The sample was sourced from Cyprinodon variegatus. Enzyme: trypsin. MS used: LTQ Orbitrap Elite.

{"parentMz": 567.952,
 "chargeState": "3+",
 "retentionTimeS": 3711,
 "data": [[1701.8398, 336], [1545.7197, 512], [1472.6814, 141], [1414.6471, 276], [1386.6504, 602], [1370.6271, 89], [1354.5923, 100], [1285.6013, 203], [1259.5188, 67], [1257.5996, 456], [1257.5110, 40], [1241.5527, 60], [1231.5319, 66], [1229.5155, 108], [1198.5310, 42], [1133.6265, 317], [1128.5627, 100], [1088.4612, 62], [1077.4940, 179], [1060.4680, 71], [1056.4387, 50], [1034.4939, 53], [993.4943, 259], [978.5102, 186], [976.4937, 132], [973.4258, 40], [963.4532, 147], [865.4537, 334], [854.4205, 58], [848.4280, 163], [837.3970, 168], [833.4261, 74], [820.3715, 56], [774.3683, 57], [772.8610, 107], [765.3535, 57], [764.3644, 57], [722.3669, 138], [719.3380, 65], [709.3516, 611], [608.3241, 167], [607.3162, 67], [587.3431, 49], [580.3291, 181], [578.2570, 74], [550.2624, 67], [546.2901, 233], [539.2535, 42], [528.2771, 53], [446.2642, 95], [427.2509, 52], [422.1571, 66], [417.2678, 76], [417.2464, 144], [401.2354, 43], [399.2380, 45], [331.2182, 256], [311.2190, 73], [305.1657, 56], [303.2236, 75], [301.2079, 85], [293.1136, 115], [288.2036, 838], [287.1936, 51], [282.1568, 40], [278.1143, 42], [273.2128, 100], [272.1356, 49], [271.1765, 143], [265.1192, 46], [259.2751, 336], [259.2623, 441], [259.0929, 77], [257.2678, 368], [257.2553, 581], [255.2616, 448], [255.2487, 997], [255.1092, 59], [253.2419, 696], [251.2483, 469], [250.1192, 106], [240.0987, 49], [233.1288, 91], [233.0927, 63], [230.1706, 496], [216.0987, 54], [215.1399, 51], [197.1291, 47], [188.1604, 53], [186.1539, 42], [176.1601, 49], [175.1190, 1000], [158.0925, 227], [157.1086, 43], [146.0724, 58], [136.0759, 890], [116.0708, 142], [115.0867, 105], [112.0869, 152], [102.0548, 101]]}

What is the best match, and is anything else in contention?
[TMT6plex]-TNYNDRYEEIR - near certain

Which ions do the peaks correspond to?
102.0548 immonium E, 112.0869 immonium R-NH3, 136.0759 immonium Y, 157.1086 y1-H2O, 158.0925 y1-NH3, 175.1190 y1, 230.1706 tag ion, 250.1192 int NY-CO, 259.0929 int EE, 265.1192 int YE-CO, 271.1765 y2-NH3, 272.1356 int DR, 278.1143 int NY, 288.2036 y2, 293.1136 int YE, 303.2236 a1, 331.2182 b1, 399.2380 y3-H2O, 417.2464 y3, 417.2678 a2, 422.1571 int YEE, 427.2509 b2-H2O, 528.2771 y4-H2O, 539.2535 y8-NH3 2+, 546.2901 y4, 578.2570 int RYEE, 580.3291 a3, 608.3241 b3, 709.3516 y5, 722.3669 b4, 764.3644 b10 2+, 820.3715 b5-NH3, 837.3970 b5, 848.4280 y6-NH3, 865.4537 y6, 963.4532 y7-NH3, 993.4943 b6, 1077.4940 y8-NH3, 1257.5996 a8, 1285.6013 b8, 1354.5923 y10-NH3, 1386.6504 a9, 1414.6471 b9, 1701.8398 precursor

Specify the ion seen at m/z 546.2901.
The peak at m/z 546.2901 is the ion y4, which here means the last 4 residues (EEIR), charge 1+.